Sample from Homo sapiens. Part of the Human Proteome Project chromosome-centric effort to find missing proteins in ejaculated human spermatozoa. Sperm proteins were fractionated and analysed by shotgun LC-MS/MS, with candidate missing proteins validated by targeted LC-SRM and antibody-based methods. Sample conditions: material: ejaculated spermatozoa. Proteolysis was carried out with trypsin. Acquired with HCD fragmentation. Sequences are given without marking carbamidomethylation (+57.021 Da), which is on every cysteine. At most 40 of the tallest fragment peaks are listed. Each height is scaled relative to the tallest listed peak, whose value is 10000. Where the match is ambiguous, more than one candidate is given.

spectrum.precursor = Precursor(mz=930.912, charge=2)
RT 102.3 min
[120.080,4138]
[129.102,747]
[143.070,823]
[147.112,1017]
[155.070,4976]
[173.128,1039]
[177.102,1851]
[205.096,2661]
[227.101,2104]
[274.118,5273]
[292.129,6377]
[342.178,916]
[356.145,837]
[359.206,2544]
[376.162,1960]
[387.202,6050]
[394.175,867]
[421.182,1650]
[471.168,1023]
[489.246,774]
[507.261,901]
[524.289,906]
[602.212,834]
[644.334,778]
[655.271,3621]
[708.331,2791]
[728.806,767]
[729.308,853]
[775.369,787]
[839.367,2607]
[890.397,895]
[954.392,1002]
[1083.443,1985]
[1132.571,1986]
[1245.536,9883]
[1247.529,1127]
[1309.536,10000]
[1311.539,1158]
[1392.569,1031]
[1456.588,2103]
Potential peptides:
1. GFSIFPEEDMGSIM[Oxidation]ER, secure
Formula: C80H121N19O28S2
Intensity explained: 74%
Protein match: Disintegrin and metalloproteinase domain-containing protein 32 (ADAM32, Q8TC27)
Protein positions: 659-674
Fragment annotation: 120.080 F immonium; 177.102 a2; 205.096 b2; 227.101 internal PE; 274.118 b3-H2O; 292.129 b3; 356.145 internal PEE; 387.202 b4-H2O; 471.168 internal PEED; 602.212 internal PEEDM; 644.334 y6-CH4SO; 655.271 y11++; 708.331 y6; 728.806 y12++; 729.308 y12++ isotope; 775.369 y7-CH4SO; 839.367 y7; 890.397 y8-CH4SO; 954.392 y8; 1083.443 y9; 1245.536 y11-CH4SO; 1309.536 y11; 1456.588 y12